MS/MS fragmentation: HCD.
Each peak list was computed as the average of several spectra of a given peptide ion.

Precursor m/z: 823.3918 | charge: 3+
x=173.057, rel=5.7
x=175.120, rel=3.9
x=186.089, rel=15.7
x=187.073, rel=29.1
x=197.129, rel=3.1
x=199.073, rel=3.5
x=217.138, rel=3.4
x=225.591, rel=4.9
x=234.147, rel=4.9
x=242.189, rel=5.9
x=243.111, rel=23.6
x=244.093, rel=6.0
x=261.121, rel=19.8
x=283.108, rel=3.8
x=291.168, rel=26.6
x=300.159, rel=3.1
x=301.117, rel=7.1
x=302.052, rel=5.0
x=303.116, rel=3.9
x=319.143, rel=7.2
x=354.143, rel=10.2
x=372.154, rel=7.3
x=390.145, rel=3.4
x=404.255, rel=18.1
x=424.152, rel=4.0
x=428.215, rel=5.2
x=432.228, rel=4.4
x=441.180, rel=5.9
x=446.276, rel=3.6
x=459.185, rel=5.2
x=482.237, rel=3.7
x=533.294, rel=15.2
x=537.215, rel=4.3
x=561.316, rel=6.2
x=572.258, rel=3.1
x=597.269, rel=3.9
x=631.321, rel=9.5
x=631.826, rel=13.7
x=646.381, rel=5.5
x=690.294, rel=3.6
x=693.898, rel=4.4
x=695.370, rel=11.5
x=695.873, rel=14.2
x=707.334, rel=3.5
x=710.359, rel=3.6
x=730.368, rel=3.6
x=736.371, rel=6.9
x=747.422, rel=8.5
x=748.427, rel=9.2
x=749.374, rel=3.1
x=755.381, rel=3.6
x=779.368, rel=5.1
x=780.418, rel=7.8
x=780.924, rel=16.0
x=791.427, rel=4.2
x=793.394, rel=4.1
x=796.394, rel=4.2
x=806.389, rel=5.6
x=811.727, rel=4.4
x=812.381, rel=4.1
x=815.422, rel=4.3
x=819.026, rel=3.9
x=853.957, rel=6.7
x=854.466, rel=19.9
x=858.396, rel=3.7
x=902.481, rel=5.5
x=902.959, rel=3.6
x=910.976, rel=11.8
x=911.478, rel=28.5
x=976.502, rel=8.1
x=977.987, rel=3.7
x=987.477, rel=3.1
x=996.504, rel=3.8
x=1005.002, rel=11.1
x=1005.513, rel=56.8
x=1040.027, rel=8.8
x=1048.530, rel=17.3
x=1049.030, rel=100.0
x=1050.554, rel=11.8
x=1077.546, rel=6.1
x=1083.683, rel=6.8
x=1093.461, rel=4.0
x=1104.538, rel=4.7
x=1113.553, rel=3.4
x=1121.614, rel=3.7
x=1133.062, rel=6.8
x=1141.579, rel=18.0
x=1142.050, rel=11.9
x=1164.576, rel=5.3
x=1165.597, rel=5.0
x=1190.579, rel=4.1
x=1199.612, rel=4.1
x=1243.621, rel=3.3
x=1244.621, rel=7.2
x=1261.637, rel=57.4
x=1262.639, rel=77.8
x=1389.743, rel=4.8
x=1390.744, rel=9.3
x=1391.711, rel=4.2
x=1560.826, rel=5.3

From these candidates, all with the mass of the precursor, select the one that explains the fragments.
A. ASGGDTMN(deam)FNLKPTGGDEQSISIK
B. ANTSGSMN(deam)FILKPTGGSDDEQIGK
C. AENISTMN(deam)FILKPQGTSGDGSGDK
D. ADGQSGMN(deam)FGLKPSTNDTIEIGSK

Option D.

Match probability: 0.99
Fragment matches: 1049.030 (y(20)++), 1262.639 (y(12) isotope), 1261.637 (y(12)), 1005.513 (y(19)++), 187.073 (b(2)), 911.478 (y(17)++), 291.168 (y(3)), 404.255 (y(4)), 1141.579 (y(22)++), 186.089 (internal GQ), 533.294 (y(5)), 695.873 (y(13)++ isotope), 631.826 (y(12)++ isotope), 695.370 (y(13)++), 354.143 (b(4)-H2O), 631.321 (y(12)++), 1040.027 (y(20)-H2O++), 747.422 (y(7)), 976.502 (y(9)), 780.418 (y(15)++), 372.154 (b(4)), 1244.621 (y(12)-NH3), 301.117 (internal DGQ), 1133.062 (y(22)-NH3++), 853.957 (y(16)++), 1077.546 (y(10)), 244.093 (b(3)), 441.180 (b(5)-H2O), 242.189 (internal LK), 173.057 (internal DG), 902.481 (y(17)-H2O++), 646.381 (y(6)), 1164.576 (y(11)), 459.185 (b(5)), 1165.597 (y(11) isotope), 234.147 (y(2)), 1389.743 (y(13)), 1104.538 (y(21)-NH3++), 1190.579 (y(23)-NH3++), 996.504 (y(19)-H2O++), 446.276 (internal FGLK), 902.959 (y(17)-NH3++), 1243.621 (y(12)-H2O), 300.159 (internal EIG)